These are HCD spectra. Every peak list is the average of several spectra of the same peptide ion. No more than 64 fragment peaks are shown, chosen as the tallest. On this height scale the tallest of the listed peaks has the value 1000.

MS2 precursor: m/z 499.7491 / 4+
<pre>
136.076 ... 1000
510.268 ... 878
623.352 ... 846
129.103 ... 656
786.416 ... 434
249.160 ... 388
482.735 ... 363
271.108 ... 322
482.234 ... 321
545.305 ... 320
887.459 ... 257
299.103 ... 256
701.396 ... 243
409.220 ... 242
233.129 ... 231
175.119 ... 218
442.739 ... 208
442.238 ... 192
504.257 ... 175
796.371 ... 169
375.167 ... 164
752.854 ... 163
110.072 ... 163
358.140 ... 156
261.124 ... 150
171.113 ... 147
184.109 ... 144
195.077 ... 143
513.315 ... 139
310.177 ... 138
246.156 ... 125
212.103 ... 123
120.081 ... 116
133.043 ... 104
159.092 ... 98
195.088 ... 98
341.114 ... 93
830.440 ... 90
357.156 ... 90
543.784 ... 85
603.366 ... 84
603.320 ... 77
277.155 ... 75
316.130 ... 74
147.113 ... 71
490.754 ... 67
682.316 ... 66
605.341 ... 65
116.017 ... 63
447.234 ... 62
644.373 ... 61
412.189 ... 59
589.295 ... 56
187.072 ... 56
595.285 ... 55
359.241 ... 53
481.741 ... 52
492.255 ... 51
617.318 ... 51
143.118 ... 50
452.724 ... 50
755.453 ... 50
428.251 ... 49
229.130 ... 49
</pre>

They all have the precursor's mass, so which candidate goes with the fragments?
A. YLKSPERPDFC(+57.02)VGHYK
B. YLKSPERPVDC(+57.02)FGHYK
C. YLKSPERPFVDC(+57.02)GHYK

It is A, YLKSPERPDFC(+57.02)VGHYK.

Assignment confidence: 99%
Fragment matches: Imm-H = 110.07, Imm-F = 120.08, y1-H2O = 129.10, Imm-C(cam) = 133.04, Imm-Y = 136.08, y1 = 147.11, a2 = 249.16, b2 = 277.16, y2 = 310.18, y3 = 447.23, y4 = 504.26, b9++ = 543.78, int(PERPD) = 595.29, y5 = 603.32, b10++ = 617.32, y12++ = 752.85, y13++ = 796.37